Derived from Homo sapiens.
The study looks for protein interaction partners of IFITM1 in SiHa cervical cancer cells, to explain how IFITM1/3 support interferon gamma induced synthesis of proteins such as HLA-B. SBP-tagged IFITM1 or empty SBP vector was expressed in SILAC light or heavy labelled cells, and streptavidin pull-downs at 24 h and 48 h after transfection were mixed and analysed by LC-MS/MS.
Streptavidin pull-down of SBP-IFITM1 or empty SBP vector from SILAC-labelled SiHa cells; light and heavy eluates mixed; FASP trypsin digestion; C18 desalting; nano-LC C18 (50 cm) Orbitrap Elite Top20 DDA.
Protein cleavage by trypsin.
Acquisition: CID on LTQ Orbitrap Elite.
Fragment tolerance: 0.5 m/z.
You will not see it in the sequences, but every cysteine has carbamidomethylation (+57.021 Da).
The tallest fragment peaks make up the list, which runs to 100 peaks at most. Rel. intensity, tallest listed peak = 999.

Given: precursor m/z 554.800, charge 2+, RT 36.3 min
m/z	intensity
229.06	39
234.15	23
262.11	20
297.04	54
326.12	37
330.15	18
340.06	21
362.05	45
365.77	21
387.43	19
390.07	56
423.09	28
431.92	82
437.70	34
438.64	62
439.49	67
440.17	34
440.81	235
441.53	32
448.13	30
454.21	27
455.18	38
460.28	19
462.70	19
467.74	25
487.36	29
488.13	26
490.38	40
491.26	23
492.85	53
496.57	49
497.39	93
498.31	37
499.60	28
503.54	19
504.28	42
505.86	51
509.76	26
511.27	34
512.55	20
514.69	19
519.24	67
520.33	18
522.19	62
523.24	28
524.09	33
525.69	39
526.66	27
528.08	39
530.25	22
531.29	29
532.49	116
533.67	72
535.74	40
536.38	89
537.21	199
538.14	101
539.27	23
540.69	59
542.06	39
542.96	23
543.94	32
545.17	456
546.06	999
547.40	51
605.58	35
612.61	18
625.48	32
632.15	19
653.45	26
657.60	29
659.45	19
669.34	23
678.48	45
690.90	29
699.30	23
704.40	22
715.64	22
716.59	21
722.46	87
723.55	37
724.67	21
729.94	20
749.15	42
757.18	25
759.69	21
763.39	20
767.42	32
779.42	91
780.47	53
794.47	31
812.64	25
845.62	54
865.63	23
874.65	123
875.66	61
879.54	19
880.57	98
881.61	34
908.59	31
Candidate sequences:
#1 LDTGPQSLSGK[+6.0201] (99%)
Modified residues: a heavy SILAC label on K11; Chemical formula: C40[13C]6H79N13O18; Bonds covered: 6 of 10; Measured neutral mass: 1107.585 Da; Order taken from the database: L1-D2, L8-K11
Peak annotations:
* 229.06 = b2
* 431.92 = y9-H2O++
* 440.81 = y9++
* 497.39 = y5
* 546.06 = precursor-H2O++
* 625.48 = y6
* 699.30 = b7
* 704.40 = y7-H2O
* 722.46 = y7
* 723.55 = y7 isotope
* 779.42 = y8
* 780.47 = y8 isotope
* 794.47 = b8-H2O
* 880.57 = y9